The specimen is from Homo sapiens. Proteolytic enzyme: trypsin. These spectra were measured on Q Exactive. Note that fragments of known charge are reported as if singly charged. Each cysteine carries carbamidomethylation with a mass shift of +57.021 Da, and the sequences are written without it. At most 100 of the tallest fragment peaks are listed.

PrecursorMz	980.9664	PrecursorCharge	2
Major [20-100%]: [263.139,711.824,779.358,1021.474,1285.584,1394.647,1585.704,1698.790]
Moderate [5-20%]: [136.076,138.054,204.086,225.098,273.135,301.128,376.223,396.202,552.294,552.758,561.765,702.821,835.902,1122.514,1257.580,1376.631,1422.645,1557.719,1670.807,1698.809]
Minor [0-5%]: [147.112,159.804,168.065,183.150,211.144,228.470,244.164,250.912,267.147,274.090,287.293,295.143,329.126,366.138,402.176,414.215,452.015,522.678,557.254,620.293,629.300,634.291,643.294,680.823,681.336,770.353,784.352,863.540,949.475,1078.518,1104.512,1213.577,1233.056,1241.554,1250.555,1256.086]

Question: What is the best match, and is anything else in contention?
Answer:
  FFTREPQDTYHYLPF (0.99)

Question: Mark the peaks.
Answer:
- y2, 263.139
- y3, 376.223
- b2, 295.143
- b4, 552.294
- b5, 681.336
- b8, 1021.474
- b9, 1122.514
- b9 2+, 561.765
- b10, 1285.584
- b10 2+, 643.294
- b11, 1422.645
- b11 2+, 711.824
- b12, 1585.704
- b13, 1698.790
- b9-H2O, 1104.512
- b9-H2O 2+, 552.758
- b10-H2O 2+, 634.291
- b11-H2O 2+, 702.821
- b12-H2O 2+, 784.352
- a2, 267.147
- a11, 1394.647
- a12, 1557.719
- internal-LP-CO, 183.150
- internal-LP, 211.144
- internal-YH-CO, 273.135
- internal-YH, 301.128
- internal-TYH, 402.176
- internal-HYL, 414.215
- imm(Y), 136.076

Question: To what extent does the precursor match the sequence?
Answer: Theoretical m/z 980.9651; mass error +1.4 ppm.

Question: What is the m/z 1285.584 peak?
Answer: Ion b10 is the peak at m/z 1285.584: the first 10 residues (FFTREPQDTY), charge 1+.